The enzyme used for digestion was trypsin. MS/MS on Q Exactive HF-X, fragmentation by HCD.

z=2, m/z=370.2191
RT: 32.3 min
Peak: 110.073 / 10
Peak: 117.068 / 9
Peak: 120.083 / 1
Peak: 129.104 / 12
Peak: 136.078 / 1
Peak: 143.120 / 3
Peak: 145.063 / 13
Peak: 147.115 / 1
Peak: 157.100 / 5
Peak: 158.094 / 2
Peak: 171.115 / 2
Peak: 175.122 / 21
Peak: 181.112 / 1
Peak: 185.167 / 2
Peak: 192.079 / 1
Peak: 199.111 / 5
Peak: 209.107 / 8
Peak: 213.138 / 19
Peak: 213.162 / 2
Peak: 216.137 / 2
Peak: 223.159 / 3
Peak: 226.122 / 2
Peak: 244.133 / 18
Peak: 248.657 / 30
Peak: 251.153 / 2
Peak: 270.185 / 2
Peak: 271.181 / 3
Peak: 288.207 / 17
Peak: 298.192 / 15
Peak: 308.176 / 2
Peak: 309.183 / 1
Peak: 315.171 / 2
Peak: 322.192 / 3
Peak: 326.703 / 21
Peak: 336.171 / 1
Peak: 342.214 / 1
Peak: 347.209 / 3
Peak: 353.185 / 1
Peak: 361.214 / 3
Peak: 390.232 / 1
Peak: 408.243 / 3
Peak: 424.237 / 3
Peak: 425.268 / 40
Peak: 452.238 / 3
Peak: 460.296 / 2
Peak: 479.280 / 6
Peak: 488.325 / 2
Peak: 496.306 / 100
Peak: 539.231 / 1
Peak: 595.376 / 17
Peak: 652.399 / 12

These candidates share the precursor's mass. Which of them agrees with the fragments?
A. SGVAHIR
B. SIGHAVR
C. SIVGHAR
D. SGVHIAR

Answer: A
Ion matches (b and y): 12 for A, 3 for B, 3 for C and 9 for D.

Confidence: 0.99
Identified fragments: {"496.306": "y4", "425.268": "y3", "248.657": "y4++", "175.122": "y1", "326.703": "y6++", "244.133": "b3", "595.376": "y5", "288.207": "y2", "298.192": "y5++", "145.063": "b2", "129.104": "int. GV-CO", "652.399": "y6", "110.073": "imm. H", "117.068": "a2", "209.107": "int. AH", "479.280": "y4-NH3", "157.100": "int. GV", "322.192": "int. AHI", "408.243": "y3-NH3", "143.120": "int. VA-CO", "361.214": "p-H2O++", "223.159": "int. HI-CO", "271.181": "y2-NH3", "171.115": "int. VA", "251.153": "int. HI", "216.137": "a3", "158.094": "y1-NH3", "315.171": "b4", "308.176": "int. VAH", "226.122": "b3-H2O", "181.112": "int. AH-CO"}